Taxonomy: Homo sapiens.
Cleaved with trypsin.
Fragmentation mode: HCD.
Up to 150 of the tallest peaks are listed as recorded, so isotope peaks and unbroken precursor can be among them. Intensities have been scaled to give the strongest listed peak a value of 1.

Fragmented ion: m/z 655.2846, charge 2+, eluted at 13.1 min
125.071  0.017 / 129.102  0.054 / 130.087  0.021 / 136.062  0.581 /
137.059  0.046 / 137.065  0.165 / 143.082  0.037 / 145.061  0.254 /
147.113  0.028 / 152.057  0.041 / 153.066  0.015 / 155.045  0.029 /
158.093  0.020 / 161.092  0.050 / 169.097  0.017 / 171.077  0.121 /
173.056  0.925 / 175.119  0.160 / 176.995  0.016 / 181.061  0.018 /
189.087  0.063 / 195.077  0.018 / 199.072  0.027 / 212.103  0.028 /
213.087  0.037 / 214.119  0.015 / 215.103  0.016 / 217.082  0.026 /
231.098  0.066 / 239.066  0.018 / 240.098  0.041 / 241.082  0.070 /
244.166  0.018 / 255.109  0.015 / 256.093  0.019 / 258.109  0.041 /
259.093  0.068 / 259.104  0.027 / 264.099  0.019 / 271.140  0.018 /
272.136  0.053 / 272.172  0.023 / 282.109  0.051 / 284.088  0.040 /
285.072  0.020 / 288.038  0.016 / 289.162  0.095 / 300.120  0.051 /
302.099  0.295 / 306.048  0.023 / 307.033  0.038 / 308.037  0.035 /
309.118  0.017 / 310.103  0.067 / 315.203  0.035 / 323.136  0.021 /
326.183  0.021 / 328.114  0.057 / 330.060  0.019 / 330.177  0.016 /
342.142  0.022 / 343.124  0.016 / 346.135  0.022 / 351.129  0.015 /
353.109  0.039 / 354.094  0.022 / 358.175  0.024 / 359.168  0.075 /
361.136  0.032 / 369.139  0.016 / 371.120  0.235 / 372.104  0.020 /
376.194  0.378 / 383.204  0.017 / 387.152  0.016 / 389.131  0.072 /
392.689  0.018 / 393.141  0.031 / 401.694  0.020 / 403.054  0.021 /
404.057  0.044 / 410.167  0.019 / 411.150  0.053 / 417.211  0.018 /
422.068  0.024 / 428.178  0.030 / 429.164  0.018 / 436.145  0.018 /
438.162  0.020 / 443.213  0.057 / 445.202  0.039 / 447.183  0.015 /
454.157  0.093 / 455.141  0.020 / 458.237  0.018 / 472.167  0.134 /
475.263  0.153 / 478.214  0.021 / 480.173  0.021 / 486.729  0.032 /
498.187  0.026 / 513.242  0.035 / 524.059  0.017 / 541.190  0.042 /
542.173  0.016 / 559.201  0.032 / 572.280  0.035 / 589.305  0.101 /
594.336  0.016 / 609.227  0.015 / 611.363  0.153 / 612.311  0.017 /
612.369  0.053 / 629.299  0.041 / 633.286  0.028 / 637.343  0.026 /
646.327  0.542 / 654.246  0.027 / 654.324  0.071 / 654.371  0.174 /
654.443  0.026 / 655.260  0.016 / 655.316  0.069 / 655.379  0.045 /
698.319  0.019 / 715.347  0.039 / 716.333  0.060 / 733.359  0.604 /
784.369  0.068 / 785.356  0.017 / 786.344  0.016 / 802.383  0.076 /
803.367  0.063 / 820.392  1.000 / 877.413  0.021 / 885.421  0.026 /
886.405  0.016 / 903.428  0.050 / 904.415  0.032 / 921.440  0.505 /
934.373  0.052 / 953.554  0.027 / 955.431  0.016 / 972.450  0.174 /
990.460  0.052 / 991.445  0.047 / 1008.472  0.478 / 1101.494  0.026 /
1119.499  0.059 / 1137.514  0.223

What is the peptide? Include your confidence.
[Carbamyl]-EESTSSGNVSNR
Assignment confidence: confident, 99%
Lower-ranked matches: none close

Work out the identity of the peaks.
y1+ = 175.119, y2+ = 289.162, y3+ = 376.194, y4+ = 475.263, y5+ = 589.305, y6+ = 646.327, y7+ = 733.359, y8+ = 820.392, y9+ = 921.440, y10+ = 1008.472, y11+ = 1137.514, b1+ = 173.056, b2+ = 302.099, b3+ = 389.131, b9+ = 934.373, y1-NH3+ = 158.093, y2-NH3+ = 272.136, y3-NH3+ = 359.168, y4-NH3+ = 458.237, y5-NH3+ = 572.280, y6-NH3+ = 629.299, y7-H2O+ = 715.347, y7-NH3+ = 716.333, y7-H2O++ = 358.175, y8-H2O+ = 802.383, y8-NH3+ = 803.367, y8-H2O++ = 401.694, y9-H2O+ = 903.428, y9-NH3+ = 904.415, y10-H2O+ = 990.460, y10-NH3+ = 991.445, y11-H2O+ = 1119.499, b2-H2O+ = 284.088, b3-H2O+ = 371.120, b4-H2O+ = 472.167, b5-H2O+ = 559.201, a1+ = 145.061, a3+ = 361.136, internal ST-CO = 161.092, internal ST-H2O = 171.077, internal ST = 189.087, internal ES-H2O = 199.072, internal NV = 214.119, internal ES = 217.082, internal SGN = 259.104, internal GNV = 271.140, internal SSGN = 346.135

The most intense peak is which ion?
m/z: 820.392 | Ion: y8+ | Description: the last 8 residues (SSGNVSNR), charge 1+

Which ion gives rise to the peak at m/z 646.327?
m/z 646.327 corresponds to y6+, i.e. the last 6 residues (GNVSNR), charge 1+.